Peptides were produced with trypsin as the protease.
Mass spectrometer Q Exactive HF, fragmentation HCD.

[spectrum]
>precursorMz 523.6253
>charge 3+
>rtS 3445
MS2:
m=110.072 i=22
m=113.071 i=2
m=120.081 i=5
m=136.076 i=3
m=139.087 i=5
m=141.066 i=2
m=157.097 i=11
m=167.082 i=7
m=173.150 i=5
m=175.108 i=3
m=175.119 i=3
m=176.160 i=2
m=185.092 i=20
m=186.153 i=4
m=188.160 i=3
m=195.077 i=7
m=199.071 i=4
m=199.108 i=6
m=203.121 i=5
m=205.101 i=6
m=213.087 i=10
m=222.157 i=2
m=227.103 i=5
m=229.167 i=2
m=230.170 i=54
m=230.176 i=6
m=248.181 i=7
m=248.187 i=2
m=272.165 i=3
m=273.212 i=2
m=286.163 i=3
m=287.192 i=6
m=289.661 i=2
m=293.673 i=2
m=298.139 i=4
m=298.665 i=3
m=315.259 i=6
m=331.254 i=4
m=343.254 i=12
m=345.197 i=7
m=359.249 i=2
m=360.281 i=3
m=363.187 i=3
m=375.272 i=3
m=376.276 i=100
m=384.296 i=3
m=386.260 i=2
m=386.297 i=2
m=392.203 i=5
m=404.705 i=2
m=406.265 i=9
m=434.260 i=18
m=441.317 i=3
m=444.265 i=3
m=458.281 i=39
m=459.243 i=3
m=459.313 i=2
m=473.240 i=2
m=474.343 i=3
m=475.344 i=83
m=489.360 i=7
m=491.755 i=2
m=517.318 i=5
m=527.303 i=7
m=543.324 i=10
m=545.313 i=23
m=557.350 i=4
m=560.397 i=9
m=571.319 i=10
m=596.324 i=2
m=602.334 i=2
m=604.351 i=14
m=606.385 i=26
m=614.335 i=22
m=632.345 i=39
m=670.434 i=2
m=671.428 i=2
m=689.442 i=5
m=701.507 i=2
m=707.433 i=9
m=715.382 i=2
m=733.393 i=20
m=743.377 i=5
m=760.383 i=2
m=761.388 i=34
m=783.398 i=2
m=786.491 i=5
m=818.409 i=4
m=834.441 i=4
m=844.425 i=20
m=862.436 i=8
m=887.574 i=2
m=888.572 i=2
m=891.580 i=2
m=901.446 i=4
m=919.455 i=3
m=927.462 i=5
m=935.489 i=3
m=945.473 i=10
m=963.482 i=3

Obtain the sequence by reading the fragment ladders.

The precursor sits at m/z 523.6253 with charge 3+, so the neutral mass is 1567.854 Da.

The y ladder begins at 19.018 (water plus a proton) and is read from the C-terminus:
y1 376.276: +357.258 = K(+229.16)
y2 475.344: +99.068 = V
y3 606.385: +131.041 = M
y4 707.433: +101.048 = T
How far from the last y ion to MH+? 861.43 = residues not identified by this step

Take a proton (1.007) as the start and read the b series from the N-terminus:
b1 343.254: +342.247 = L/I with the terminal +229.16
b2 458.281: +115.027 = D
b3 545.313: +87.032 = S
b4 632.345: +87.032 = S
b5 761.388: +129.043 = E
b6 862.436: +101.048 = T
b7 963.482: +101.046 = T
Gap from the last b ion to MH+ - H2O: 587.37 = residues not identified by this step

The peptide matched here is (+229.16)-LDSSETTMVK(+229.16); its mass is calculated as 1567.853 Da. The steps do not tell L from I, so the letters chosen there are not shown by the ladders.

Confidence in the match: 99%
Fragment matches: 376.276 -> y1, 475.344 -> y2, 606.385 -> y3, 707.433 -> y4, 343.254 -> b1, 458.281 -> b2, 545.313 -> b3, 632.345 -> b4, 761.388 -> b5, 862.436 -> b6, 963.482 -> b7, 359.249 -> y1-NH3, 527.303 -> b3-H2O, 614.335 -> b4-H2O, 743.377 -> b5-H2O, 844.425 -> b6-H2O, 945.473 -> b7-H2O, 315.259 -> a1, 517.318 -> a3, 604.351 -> a4, 733.393 -> a5, 834.441 -> a6, 935.489 -> a7, 230.170 -> intact tag